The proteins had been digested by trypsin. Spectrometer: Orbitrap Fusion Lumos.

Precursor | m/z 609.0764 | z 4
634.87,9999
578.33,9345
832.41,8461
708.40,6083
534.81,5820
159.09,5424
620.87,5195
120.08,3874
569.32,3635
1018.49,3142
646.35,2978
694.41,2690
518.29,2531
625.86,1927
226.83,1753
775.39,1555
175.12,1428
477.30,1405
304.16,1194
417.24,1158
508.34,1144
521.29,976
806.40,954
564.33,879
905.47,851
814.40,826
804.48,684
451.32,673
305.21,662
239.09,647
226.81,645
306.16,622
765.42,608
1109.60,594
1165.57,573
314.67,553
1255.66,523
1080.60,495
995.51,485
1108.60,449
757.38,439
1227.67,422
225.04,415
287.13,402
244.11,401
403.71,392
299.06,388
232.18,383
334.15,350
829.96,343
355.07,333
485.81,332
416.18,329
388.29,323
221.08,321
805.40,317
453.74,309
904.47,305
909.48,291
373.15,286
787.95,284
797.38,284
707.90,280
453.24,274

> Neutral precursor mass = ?
The value is 2432.276 Da, the product of (m/z − 1.00728) and 4.

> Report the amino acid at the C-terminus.
R, arginine.

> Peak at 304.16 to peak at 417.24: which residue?
They sit 113.08 apart, and that matches leucine or isoleucine (L/I) (residue mass 113.08).

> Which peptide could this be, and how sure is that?
(+304.21)-TDK(+304.21)DSLFWGEQTIER (99%)

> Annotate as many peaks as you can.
[(120.08, "immonium F"), (159.09, "immonium W"), (175.12, "y1"), (244.11, "internal-WG"), (287.13, "y2-NH3"), (304.16, "y2"), (305.21, "tag ion"), (306.16, "internal-FW-CO"), (314.67, "y5-H2O++"), (334.15, "internal-FW"), (373.15, "internal-WGE"), (416.18, "internal-GEQT"), (417.24, "y3"), (477.30, "b3++"), (518.29, "y4"), (521.29, "b2"), (534.81, "b4++"), (569.32, "b5-H2O++"), (578.33, "b5++"), (625.86, "b6-H2O++"), (634.87, "b6++"), (646.35, "y5"), (708.40, "b7++"), (757.38, "y6-H2O"), (775.39, "y6"), (814.40, "y7-H2O"), (829.96, "b9++"), (832.41, "y7"), (1018.49, "y8"), (1165.57, "y9")]

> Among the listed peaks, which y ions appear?
y1, y2, y3, y4, y5, y6, y7, y8 and y9.

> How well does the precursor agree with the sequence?
The computed m/z is 609.0781; the error is therefore -2.8 ppm.

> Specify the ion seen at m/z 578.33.
The ion b5++ accounts for m/z 578.33: the first 5 residues (TDKDS), charge 2+.

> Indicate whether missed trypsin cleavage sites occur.
1, after K3.